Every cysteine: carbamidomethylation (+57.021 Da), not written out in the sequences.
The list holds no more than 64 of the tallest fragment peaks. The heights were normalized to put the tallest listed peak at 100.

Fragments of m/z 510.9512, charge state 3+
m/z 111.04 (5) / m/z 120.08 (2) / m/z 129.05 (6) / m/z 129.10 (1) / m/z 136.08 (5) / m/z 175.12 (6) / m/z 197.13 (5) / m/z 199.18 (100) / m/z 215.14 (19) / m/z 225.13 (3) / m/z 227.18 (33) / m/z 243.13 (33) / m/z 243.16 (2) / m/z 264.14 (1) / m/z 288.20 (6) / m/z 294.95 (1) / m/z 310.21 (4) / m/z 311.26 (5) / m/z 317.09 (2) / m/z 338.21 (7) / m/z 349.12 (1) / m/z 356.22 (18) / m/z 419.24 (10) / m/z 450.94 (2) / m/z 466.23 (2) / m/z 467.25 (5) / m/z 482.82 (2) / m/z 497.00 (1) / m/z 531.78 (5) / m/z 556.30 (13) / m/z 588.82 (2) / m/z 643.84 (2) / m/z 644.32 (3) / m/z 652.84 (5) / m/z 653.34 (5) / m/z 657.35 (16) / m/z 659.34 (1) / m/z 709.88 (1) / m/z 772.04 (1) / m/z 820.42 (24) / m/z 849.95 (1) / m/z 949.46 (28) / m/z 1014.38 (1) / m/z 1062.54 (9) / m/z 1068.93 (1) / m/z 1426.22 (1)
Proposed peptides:
1) LLELIEYTHMLR 99%
Chemical formula: C70H115N17O19S
Theoretical neutral mass: 1529.8276 Da
Mass error: +2.7 ppm
Matched intensity: 86%
Protein's organism: Homo sapiens
Order not shown by the fragments: none
Identified fragments:
m/z 111.04 (5) <unassigned> / m/z 120.08 (2) <unassigned> / m/z 129.05 (6) <unassigned> / m/z 129.10 (1) <unassigned> / m/z 136.08 (5) <imm(Y)> / m/z 175.12 (6) <y1> / m/z 197.13 (5) <unassigned> / m/z 199.18 (100) <a2> / m/z 215.14 (19) <internal LE-CO> / m/z 225.13 (3) <internal LE-H2O> / m/z 227.18 (33) <b2> / m/z 243.13 (33) <internal LE> / m/z 243.16 (2) <unassigned> / m/z 264.14 (1) <unassigned> / m/z 288.20 (6) <y2> / m/z 294.95 (1) <unassigned> / m/z 310.21 (4) <unassigned> / m/z 311.26 (5) <unassigned> / m/z 317.09 (2) <unassigned> / m/z 338.21 (7) <b3-H2O> / m/z 349.12 (1) <unassigned> / m/z 356.22 (18) <b3> / m/z 419.24 (10) <y3> / m/z 450.94 (2) <unassigned> / m/z 466.23 (2) <y7-H2O++> / m/z 467.25 (5) <unassigned> / m/z 482.82 (2) <unassigned> / m/z 497.00 (1) <unassigned> / m/z 531.78 (5) <y8++> / m/z 556.30 (13) <y4> / m/z 588.82 (2) <unassigned> / m/z 643.84 (2) <y10-H2O++> / m/z 644.32 (3) <y10-NH3++> / m/z 652.84 (5) <y10++> / m/z 653.34 (5) <y10++ 13C> / m/z 657.35 (16) <y5> / m/z 659.34 (1) <unassigned> / m/z 709.88 (1) <unassigned> / m/z 772.04 (1) <unassigned> / m/z 820.42 (24) <y6> / m/z 849.95 (1) <unassigned> / m/z 949.46 (28) <y7> / m/z 1014.38 (1) <unassigned> / m/z 1062.54 (9) <y8> / m/z 1068.93 (1) <unassigned> / m/z 1426.22 (1) <unassigned>

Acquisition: Material from Homo sapiens was analysed. Fragmentation was carried out by HCD.